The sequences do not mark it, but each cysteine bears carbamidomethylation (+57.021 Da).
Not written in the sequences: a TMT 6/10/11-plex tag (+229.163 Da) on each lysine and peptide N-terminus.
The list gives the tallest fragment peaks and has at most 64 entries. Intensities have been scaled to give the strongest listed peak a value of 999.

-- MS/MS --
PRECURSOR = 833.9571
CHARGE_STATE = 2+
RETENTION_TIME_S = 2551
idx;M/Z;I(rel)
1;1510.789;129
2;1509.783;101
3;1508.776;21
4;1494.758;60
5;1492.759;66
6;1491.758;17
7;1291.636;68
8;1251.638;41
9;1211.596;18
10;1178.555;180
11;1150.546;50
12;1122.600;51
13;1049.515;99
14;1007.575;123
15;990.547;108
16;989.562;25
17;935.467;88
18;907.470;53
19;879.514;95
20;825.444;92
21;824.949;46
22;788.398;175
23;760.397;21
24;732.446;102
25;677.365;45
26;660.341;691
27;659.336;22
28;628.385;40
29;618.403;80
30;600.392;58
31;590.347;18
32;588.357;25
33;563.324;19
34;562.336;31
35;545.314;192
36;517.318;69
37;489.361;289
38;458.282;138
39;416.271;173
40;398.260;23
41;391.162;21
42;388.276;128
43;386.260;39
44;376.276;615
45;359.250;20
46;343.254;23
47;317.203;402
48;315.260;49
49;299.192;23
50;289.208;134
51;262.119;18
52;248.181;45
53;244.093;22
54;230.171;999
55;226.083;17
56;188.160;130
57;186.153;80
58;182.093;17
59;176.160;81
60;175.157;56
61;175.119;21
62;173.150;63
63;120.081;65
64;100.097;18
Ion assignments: 376.276 (y1 +K) | 489.361 (y2 +I) | 618.403 (y3 +E) | 732.446 (y4 +N) | 879.514 (y5 +F) | 1007.575 (y6 +Q) | 1122.600 (y7 +D) | 1251.638 (y8 +E) | 317.203 (b1 +S) | 416.271 (b2 +V) | 545.314 (b3 +E) | 660.341 (b4 +D) | 788.398 (b5 +Q) | 935.467 (b6 +F) | 1049.515 (b7 +N) | 1178.555 (b8 +E) | 1291.636 (b9 +I) | 359.250 (y1-17) | 600.392 (y3-18) | 989.562 (y6-18) | 990.547 (y6-17) | 398.260 (b2-18) | 289.208 (a1) | 388.276 (a2) | 517.318 (a3) | 907.470 (a6) | 824.949 (parent-18^2) | 825.444 (parent-17^2) | 244.093 (int. DQ) | 262.119 (int. FN) | 391.162 (int. DQF) | 120.081 (F immonium) | 230.171 (whole tag)
What it could be:
- SVEDQFNEIK [99%]
Formula: C68[13C]8H121N15[15N]2O24 | Calculated mass: 1665.8979 Da | Mass error: +1.0 ppm | Share of listed intensity explained: 78% | Bonds covered: 9 of 9 | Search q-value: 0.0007 | Protein's organism: Mus musculus | Measured neutral mass: 1665.900 Da

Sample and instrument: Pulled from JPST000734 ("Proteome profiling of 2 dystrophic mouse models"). Sample origin: Mus musculus. Recorded for this sample: strain: C57BL/6 background; material: tibialis anterior muscle; health: mixed: healthy and Duchenne muscular dystrophy models; multiplexed genotypes: wild type, mdx, mdx52 (3 mice each); fraction: IEF fraction 25. Enzyme used for proteolysis: trypsin. The spectra come from Q Exactive, and fragmentation was by HCD.